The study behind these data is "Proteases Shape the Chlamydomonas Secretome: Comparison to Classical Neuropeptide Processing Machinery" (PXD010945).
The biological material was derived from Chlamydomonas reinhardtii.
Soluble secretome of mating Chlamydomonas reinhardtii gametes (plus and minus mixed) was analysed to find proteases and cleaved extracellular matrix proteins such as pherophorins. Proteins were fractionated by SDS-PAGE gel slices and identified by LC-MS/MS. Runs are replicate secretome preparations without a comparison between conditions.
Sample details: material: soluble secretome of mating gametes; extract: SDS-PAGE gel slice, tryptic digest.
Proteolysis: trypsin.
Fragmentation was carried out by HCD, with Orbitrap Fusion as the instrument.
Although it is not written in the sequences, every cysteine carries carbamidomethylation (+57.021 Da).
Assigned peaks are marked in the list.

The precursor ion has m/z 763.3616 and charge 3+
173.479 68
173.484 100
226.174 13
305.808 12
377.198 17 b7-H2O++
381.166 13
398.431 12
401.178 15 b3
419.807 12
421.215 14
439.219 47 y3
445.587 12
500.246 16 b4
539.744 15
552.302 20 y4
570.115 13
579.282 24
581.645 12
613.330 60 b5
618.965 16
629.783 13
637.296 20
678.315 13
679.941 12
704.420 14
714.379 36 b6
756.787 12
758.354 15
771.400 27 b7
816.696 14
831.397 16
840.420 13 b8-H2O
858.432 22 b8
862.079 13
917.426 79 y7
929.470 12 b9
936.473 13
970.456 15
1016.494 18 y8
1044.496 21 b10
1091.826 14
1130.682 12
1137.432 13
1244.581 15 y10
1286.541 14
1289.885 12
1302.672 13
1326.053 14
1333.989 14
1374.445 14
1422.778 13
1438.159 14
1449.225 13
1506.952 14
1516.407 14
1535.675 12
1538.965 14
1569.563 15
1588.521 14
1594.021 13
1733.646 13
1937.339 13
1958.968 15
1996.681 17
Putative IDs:
#1 REDVITGSADNNVSDYIYEK (high)
Formula: C97H150N26O38; Mass error: +1.1 ppm; Cleavages seen: 12 of 19; From protein: phenylalanine--tRNA ligase (CHLRE_02g079600v5, A0A2K3E0H7); Location: 70-89; Protein's organism: Chlamydomonas reinhardtii; Precursor neutral mass: 2287.063 Da; Order taken from the database: R1-D3, S14-Y16, Y18-K20